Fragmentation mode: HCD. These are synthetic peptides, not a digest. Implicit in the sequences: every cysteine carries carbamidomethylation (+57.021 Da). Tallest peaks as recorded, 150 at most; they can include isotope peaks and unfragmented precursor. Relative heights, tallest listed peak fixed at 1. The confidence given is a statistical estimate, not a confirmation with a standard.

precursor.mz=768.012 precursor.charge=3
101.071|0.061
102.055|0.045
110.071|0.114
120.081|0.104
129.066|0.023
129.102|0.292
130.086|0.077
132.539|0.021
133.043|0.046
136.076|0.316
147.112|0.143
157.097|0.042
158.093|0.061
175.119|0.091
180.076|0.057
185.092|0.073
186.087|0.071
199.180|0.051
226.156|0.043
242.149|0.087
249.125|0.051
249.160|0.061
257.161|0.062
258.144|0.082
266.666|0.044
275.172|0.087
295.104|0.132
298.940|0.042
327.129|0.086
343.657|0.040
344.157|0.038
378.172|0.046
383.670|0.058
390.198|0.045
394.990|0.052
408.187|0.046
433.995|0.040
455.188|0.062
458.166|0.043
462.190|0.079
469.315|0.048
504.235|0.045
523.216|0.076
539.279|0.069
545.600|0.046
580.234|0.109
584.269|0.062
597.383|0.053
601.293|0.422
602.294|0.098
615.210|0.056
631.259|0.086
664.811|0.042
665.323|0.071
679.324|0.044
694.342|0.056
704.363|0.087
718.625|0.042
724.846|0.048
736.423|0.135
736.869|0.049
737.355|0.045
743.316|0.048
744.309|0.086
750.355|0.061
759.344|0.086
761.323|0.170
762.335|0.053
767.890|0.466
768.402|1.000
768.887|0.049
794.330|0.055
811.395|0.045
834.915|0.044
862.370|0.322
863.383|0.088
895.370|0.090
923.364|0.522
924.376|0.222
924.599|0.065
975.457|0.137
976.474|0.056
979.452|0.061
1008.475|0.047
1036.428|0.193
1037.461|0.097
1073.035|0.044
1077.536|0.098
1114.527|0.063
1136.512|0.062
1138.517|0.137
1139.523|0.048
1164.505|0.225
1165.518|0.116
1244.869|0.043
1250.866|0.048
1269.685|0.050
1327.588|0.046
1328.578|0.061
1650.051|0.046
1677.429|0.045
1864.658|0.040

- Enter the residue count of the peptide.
  Its length is 18 residues.

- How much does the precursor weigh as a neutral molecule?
  2301.014 Da, obtained as 3 × (m/z − 1.00728).

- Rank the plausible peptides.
  #1 NACREYEIQYLTCPNDQK, 99%

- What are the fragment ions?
  imm(Q) (101.07) | imm(E) (102.06) | y1-18 (129.10) | y1-17 (130.09) | imm(C(cam)) (133.04) | imm(Y) (136.08) | y1 (147.11) | a2 (158.09) | b2 (186.09) | internal-IQ (242.15) | y2-18 (257.16) | y2-17 (258.14) | y2 (275.17) | internal-PND (327.13) | y3 (390.20) | internal-PNDQ (455.19) | b7^2+ (462.19) | y4 (504.24) | y5-17 (584.27) | y5 (601.29) | y5 isotope (602.29) | b5 (631.26) | y6-18 (743.32) | y6 (761.32) | b6 (794.33) | y7 (862.37) | a7 (895.37) | b7 (923.36) | b7 isotope (924.38) | y8 (975.46) | a9 (1136.51) | y9 (1138.52) | y9 isotope (1139.52) | b9 (1164.51) | b9 isotope (1165.52)

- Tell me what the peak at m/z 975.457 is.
  The m/z 975.457 peak is y8, meaning the last 8 residues (LTCPNDQK), charge 1+.

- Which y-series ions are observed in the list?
  y1, y2, y3, y4, y5, y6, y7, y8 and y9.

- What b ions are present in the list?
  b2, b5, b6, b7 and b9.